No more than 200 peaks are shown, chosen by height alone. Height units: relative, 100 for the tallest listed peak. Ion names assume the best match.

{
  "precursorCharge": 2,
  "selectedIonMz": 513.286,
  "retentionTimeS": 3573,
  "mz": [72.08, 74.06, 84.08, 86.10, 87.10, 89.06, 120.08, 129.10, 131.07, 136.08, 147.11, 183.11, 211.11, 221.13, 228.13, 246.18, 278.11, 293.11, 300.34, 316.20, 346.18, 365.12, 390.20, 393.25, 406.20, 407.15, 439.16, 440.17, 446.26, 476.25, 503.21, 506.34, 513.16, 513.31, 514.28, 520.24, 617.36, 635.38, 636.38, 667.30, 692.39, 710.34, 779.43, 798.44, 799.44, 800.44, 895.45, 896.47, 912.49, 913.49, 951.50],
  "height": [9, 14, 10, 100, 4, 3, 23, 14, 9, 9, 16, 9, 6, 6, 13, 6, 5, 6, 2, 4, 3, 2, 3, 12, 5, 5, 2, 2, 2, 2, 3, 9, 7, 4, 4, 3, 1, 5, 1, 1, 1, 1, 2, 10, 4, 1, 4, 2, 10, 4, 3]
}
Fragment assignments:
ion	m/z
y1 +K	147.11
y2 +V	246.18
y3 +F	393.25
y4 +I	506.34
y5 +E	635.38
y6 +Y	798.44
y7 +N	912.49
b2 +IN	228.13
b4 +YE	520.24
y1-H2O	129.10
y5-H2O	617.36
y7-NH3	895.45
b2-NH3	211.11
b4-NH3	503.21
int(NY)	278.11
int(YE)	293.11
int(EIF)	390.20
int(YEI)	406.20
immonium V	72.08
immonium K-NH3	84.08
immonium L/I	86.10
immonium F	120.08
immonium Y	136.08
immonium L/I M+1	87.10
y5 M+1	636.38
y6 M+1	799.44
y6 M+2	800.44
y7 M+1	913.49
What it could be:
#1 INYEIFVK 0.99
Modifications: none
Share of listed intensity explained: 77%
Backbone bonds with an ion: 7 of 7
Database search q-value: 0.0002
Measured neutral mass: 1024.557 Da
Residues whose order the peaks leave open: none

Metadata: The biological source of the sample is Plasmodium falciparum 3D7. The sample: strain: 3D7. Proteolytic enzyme: trypsin. The instrument was Q Exactive HF-X, and the fragmentation method was HCD.